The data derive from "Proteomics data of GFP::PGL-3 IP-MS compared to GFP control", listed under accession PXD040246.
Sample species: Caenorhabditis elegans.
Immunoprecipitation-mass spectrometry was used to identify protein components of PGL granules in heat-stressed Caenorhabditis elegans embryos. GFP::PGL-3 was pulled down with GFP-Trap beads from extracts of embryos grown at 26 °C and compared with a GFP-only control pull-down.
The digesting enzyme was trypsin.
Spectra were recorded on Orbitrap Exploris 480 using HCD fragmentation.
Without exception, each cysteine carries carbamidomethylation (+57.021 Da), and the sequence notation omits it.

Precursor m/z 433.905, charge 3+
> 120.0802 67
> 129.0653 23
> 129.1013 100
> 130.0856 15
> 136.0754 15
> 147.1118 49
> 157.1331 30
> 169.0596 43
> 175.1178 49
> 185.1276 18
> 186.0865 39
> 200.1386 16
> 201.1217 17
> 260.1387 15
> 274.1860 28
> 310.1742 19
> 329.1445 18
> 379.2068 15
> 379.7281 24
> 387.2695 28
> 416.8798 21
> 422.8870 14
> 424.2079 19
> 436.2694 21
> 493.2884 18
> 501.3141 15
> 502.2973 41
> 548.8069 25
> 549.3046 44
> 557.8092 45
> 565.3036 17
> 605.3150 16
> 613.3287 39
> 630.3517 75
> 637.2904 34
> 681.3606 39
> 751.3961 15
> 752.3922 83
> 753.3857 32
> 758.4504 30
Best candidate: GQENLKQDLVR, high
Elemental formula: C54H94N18O19 | Explained intensity: 40% | Cleavages seen: 9 of 10 | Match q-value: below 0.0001 | Protein match: Striatin N-terminal domain-containing protein (cash-1, A0A486WY88) | Location: 67-77 | Precursor neutral mass: 1298.693 Da | Residues whose order the peaks leave open: G1-Q2
Peak identities: 175.1178 [y1 +R]; 274.1860 [y2 +V]; 387.2695 [y3 +L]; 502.2973 [y4 +D]; 630.3517 [y5 +Q]; 758.4504 [y6 +K]; 379.7281 [y6++]; 436.2694 [y7++ +L]; 493.2884 [y8++ +N]; 557.8092 [y9++ +E]; 186.0865 [b2 +GQ]; 613.3287 [y5-NH3]; 548.8069 [y9-H2O++]; 169.0596 [b2-NH3]